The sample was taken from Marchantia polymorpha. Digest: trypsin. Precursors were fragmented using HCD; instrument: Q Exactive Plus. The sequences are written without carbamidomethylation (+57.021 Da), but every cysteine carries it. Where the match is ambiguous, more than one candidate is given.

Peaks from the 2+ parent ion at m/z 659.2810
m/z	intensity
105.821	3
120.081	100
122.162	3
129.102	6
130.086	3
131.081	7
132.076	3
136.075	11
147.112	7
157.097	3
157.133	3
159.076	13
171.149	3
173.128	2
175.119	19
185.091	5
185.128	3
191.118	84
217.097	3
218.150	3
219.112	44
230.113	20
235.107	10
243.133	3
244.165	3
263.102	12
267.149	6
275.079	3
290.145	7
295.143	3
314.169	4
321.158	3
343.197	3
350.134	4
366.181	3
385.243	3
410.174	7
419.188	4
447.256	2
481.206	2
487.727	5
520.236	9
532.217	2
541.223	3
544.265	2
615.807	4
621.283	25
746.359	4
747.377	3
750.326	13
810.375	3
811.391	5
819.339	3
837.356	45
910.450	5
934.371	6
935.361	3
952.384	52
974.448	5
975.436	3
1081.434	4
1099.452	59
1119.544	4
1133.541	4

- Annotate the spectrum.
  175.12: y1 +R
290.15: y2 +D
419.19: y3 +E
520.24: y4 +T
621.28: y5 +T
750.33: y6 +E
837.36: y7 +S
952.38: y8 +D
1099.45: y9 +F
219.11: b2 +AF
366.18: b3 +F
481.21: b4 +D
819.34: y7-H2O
410.17: y7-H2O(2+)
934.37: y8-H2O
935.36: y8-NH3
1081.43: y9-H2O
541.22: y9-H2O(2+)
191.12: a2
235.11: internal FD-CO
263.10: internal FD
267.15: internal FF-CO
295.14: internal FF
350.13: internal FDS
120.08: imm(F)

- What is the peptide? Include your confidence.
  1) AFFDSETTEDR, probability 99%

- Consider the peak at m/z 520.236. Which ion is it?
  The ion y4 gives the peak at m/z 520.236; it corresponds to the last 4 residues (TEDR), charge 1+.

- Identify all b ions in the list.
  b2, b3 and b4.

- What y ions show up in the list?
  y1, y2, y3, y4, y5, y6, y7, y8 and y9.

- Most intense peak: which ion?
  Peak m/z 120.081 -> imm(F): the immonium ion of phenylalanine.